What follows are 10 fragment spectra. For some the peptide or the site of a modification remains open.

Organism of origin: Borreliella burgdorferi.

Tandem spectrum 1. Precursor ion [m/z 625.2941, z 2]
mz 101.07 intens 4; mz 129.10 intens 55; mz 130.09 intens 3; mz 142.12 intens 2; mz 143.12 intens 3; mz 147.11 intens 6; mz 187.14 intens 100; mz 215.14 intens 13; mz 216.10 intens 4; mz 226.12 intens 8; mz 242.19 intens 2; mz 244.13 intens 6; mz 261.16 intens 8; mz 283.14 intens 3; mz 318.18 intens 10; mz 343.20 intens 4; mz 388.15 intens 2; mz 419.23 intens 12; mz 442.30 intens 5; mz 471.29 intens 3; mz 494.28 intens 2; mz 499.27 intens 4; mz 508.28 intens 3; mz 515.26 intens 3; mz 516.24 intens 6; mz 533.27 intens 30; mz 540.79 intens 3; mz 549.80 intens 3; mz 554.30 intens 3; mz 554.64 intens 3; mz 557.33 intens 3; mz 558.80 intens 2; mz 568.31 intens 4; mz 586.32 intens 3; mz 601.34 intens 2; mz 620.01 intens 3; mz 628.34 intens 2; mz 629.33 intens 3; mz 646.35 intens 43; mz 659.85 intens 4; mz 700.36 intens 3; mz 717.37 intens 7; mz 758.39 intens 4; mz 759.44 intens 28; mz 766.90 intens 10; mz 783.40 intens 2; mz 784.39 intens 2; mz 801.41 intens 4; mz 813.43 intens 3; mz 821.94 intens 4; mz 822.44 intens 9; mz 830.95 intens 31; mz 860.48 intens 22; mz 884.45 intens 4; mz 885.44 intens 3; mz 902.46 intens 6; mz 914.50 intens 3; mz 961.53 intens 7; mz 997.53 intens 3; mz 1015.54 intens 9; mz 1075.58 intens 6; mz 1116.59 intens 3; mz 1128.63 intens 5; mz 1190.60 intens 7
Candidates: {"FLSANILY(ph)TQ": 0.50, "FLSANILYT(ph)Q": 0.45}
Same sequence; the site is what is uncertain.
Peak identities (top candidate):
mz 101.07 intens 4 imm Q; mz 129.10 intens 55 ?; mz 130.09 intens 3 ?; mz 142.12 intens 2 ?; mz 143.12 intens 3 ?; mz 147.11 intens 6 ?; mz 187.14 intens 100 ?; mz 215.14 intens 13 ?; mz 216.10 intens 4 ?; mz 226.12 intens 8 ?; mz 242.19 intens 2 ?; mz 244.13 intens 6 ?; mz 261.16 intens 8 b2; mz 283.14 intens 3 ?; mz 318.18 intens 10 ?; mz 343.20 intens 4 ?; mz 388.15 intens 2 ?; mz 419.23 intens 12 b4; mz 442.30 intens 5 ?; mz 471.29 intens 3 ?; mz 494.28 intens 2 ?; mz 499.27 intens 4 ?; mz 508.28 intens 3 ?; mz 515.26 intens 3 b5-H2O; mz 516.24 intens 6 b5-NH3; mz 533.27 intens 30 b5; mz 540.79 intens 3 ?; mz 549.80 intens 3 ?; mz 554.30 intens 3 ?; mz 554.64 intens 3 ?; mz 557.33 intens 3 ?; mz 558.80 intens 2 ?; mz 568.31 intens 4 ?; mz 586.32 intens 3 ?; mz 601.34 intens 2 ?; mz 620.01 intens 3 ?; mz 628.34 intens 2 b6-H2O; mz 629.33 intens 3 b6-NH3; mz 646.35 intens 43 b6; mz 659.85 intens 4 ?; mz 700.36 intens 3 ?; mz 717.37 intens 7 ?; mz 758.39 intens 4 ?; mz 759.44 intens 28 b7; mz 766.90 intens 10 ?; mz 783.40 intens 2 ?; mz 784.39 intens 2 ?; mz 801.41 intens 4 ?; mz 813.43 intens 3 ?; mz 821.94 intens 4 ?; mz 822.44 intens 9 ?; mz 830.95 intens 31 ?; mz 860.48 intens 22 ?; mz 884.45 intens 4 ?; mz 885.44 intens 3 ?; mz 902.46 intens 6 ?; mz 914.50 intens 3 ?; mz 961.53 intens 7 ?; mz 997.53 intens 3 ?; mz 1015.54 intens 9 ?; mz 1075.58 intens 6 ?; mz 1116.59 intens 3 ?; mz 1128.63 intens 5 ?; mz 1190.60 intens 7 ?

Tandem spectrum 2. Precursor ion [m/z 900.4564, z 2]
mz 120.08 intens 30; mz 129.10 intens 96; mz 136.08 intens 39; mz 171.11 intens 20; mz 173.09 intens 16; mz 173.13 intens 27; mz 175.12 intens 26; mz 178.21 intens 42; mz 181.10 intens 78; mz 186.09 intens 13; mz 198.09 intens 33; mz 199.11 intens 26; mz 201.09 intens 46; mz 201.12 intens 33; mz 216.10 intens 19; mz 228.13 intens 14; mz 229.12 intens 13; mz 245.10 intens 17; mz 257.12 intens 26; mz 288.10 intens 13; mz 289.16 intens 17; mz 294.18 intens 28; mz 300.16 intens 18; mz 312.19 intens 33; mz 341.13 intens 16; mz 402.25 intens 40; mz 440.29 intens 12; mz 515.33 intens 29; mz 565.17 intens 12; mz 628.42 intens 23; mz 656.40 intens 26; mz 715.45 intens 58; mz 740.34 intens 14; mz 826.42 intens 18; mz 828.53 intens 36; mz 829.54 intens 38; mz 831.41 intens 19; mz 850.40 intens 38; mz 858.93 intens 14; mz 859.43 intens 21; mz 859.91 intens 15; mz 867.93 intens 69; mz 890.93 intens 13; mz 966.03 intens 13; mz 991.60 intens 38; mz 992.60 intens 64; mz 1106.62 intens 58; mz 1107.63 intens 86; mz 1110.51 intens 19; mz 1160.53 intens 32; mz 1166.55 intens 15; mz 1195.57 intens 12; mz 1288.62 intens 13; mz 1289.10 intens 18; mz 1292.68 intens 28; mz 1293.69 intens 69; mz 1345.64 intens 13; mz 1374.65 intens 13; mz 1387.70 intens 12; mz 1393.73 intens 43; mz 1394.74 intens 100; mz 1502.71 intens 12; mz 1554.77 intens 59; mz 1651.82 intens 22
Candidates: unknown

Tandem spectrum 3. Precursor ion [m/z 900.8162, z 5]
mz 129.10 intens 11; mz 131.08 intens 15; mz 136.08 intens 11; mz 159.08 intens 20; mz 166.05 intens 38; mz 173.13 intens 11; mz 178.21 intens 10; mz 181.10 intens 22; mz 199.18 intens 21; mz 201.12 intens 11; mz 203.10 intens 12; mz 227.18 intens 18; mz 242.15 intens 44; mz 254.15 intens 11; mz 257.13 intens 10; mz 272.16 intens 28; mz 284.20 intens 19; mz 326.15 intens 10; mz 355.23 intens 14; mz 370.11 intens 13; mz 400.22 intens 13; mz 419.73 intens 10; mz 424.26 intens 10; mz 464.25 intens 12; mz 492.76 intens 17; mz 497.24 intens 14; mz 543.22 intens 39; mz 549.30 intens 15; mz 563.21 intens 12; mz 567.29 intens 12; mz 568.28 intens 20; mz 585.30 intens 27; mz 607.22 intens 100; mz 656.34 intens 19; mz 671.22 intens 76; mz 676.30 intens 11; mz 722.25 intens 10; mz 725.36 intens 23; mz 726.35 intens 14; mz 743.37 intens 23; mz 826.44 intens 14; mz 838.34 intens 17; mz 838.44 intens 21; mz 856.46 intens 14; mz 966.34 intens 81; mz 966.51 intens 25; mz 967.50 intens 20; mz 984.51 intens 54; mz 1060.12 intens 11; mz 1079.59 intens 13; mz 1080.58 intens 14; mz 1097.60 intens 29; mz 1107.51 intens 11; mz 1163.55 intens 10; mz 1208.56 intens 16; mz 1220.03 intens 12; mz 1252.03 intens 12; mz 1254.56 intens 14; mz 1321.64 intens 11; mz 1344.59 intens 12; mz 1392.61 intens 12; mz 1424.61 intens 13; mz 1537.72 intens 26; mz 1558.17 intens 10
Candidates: unassigned

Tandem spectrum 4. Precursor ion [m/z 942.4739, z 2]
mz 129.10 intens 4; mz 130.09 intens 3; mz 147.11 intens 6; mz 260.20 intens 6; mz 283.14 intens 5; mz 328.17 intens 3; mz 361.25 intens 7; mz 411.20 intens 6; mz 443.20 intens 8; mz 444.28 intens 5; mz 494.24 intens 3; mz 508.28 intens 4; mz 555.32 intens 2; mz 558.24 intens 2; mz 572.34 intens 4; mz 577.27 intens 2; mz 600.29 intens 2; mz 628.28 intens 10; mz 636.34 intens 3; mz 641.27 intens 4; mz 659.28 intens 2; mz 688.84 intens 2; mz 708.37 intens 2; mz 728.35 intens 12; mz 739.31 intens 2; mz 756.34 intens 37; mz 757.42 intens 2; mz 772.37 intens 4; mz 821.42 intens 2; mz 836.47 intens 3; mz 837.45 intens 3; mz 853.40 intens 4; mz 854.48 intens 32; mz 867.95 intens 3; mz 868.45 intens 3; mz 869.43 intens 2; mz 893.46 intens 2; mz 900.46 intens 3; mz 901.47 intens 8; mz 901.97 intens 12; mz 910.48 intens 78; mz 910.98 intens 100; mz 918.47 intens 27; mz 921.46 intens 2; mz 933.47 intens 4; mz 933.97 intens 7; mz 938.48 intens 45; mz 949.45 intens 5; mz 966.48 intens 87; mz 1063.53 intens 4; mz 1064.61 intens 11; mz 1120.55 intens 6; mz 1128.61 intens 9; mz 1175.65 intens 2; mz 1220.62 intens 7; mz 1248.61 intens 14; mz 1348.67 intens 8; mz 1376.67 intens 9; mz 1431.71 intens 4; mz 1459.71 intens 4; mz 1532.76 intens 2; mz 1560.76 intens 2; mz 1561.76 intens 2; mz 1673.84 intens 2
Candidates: no peptide assigned

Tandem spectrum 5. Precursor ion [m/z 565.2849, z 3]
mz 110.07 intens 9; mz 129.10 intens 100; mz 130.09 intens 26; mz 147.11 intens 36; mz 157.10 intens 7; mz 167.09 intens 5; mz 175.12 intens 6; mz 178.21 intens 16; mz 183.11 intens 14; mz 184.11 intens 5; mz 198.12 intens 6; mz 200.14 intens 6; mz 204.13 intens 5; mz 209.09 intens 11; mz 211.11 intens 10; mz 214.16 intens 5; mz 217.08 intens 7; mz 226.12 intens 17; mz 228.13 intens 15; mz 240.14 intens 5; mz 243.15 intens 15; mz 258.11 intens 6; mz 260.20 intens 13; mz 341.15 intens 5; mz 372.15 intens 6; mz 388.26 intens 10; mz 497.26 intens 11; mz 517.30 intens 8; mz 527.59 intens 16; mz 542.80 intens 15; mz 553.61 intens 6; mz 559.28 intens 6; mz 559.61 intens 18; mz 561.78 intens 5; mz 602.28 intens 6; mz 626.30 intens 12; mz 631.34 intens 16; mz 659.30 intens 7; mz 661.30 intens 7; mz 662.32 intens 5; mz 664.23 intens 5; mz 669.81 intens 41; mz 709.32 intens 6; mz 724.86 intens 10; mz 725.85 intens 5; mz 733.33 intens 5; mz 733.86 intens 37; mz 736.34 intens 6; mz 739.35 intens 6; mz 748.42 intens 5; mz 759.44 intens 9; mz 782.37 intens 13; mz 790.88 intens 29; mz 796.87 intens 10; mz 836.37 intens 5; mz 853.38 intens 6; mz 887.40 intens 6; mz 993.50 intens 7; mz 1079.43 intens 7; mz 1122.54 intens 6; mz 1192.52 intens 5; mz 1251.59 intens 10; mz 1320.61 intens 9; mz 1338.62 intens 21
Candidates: unassigned

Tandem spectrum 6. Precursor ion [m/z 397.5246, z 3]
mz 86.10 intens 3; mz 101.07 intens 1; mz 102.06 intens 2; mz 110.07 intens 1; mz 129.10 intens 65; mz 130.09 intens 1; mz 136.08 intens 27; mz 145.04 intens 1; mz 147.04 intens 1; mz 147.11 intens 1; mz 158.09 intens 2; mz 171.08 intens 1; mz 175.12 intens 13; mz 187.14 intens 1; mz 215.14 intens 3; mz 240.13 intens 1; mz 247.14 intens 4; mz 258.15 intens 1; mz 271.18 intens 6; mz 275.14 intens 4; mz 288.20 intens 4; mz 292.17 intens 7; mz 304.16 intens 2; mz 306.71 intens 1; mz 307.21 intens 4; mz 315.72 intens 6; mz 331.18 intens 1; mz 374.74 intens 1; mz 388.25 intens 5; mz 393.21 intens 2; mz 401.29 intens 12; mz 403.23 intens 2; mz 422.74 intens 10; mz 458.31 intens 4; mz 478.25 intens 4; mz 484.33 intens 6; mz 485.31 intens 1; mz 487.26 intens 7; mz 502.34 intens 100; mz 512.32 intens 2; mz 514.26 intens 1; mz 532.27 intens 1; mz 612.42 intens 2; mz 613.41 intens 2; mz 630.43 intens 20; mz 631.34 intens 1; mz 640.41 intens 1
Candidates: unidentified

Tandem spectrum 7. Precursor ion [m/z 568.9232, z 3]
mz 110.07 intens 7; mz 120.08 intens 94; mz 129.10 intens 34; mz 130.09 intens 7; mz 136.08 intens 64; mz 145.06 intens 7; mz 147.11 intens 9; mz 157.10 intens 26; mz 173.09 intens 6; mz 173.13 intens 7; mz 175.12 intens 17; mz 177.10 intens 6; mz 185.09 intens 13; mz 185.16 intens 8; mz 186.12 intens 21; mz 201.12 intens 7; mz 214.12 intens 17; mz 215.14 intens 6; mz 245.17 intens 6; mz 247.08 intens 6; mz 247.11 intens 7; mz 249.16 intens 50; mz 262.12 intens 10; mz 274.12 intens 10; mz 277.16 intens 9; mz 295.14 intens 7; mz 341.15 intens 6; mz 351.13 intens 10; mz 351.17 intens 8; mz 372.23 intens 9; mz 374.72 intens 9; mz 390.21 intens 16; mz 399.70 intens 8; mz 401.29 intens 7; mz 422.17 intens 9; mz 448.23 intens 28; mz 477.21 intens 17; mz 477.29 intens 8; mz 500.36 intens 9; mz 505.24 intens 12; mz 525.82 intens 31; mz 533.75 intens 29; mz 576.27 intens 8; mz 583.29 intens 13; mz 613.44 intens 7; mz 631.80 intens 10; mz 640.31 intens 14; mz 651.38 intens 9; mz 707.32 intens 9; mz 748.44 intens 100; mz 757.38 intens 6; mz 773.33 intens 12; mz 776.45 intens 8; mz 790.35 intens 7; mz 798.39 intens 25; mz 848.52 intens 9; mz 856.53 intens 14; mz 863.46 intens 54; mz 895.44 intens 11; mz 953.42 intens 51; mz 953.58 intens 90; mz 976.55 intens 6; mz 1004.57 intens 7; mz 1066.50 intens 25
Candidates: unidentified

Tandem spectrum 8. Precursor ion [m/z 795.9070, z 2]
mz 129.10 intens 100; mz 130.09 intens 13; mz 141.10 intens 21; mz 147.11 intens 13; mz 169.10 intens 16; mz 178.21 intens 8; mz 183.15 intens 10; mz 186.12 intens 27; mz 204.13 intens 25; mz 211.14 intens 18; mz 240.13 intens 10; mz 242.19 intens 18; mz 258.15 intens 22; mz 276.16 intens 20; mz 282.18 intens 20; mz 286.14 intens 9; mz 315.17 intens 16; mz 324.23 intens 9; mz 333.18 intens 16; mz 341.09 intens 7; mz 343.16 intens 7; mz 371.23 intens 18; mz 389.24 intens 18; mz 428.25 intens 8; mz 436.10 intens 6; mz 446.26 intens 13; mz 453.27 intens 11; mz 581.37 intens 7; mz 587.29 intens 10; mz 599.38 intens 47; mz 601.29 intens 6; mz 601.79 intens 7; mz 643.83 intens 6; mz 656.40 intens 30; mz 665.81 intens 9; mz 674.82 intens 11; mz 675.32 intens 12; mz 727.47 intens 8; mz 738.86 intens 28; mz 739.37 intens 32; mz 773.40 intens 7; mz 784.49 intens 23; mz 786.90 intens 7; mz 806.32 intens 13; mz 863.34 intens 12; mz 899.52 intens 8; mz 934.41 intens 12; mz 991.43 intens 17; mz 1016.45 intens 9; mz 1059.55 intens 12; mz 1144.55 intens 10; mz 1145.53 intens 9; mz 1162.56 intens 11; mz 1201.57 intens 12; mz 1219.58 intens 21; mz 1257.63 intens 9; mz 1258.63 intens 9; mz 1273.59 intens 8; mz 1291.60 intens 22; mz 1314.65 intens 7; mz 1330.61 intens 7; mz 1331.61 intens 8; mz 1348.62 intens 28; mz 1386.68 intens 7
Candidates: no confident match

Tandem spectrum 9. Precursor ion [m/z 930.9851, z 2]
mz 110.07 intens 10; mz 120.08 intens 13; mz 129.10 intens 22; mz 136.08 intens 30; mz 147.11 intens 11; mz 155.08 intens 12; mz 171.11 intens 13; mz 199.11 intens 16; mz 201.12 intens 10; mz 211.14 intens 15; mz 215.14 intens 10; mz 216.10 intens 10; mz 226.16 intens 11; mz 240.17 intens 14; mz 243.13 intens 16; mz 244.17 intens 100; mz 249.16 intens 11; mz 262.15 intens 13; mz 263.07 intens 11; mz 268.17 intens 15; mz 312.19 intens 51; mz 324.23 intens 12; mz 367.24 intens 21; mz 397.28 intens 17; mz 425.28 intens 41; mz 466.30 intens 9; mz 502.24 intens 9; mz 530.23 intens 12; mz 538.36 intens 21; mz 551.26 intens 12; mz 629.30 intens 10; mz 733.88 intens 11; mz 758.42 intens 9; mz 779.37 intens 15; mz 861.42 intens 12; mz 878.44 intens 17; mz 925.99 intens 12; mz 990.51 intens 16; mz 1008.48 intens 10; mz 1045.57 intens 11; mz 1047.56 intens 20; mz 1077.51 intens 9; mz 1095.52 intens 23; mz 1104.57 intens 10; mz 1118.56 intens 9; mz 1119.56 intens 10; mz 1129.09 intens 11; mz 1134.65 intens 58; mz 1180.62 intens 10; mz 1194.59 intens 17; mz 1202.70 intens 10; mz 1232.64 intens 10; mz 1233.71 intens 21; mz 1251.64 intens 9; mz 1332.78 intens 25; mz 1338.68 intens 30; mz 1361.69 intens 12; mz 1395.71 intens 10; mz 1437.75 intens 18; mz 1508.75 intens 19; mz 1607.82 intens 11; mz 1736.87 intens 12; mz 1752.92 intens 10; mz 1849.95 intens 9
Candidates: unidentified

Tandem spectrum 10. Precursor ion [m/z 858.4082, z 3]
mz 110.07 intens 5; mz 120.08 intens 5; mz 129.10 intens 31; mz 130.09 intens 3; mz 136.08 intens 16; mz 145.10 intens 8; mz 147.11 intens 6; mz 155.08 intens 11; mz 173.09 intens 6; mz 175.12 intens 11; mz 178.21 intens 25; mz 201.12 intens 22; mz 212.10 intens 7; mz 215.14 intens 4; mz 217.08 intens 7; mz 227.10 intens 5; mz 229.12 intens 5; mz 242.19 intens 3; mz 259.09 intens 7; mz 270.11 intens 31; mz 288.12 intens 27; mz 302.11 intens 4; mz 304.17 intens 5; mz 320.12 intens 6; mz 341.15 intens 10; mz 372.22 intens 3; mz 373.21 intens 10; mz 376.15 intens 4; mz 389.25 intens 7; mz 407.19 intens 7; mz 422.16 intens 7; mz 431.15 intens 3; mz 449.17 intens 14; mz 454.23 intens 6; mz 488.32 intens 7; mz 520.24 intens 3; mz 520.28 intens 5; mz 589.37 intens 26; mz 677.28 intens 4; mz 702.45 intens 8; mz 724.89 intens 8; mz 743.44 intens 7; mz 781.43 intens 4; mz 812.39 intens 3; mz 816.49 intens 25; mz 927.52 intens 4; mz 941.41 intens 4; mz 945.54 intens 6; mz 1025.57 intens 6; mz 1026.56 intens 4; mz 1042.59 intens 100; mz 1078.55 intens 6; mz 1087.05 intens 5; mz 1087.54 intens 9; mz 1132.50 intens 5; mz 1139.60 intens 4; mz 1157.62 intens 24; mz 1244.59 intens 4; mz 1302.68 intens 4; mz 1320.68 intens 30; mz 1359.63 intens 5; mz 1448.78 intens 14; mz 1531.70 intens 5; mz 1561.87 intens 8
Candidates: no confident match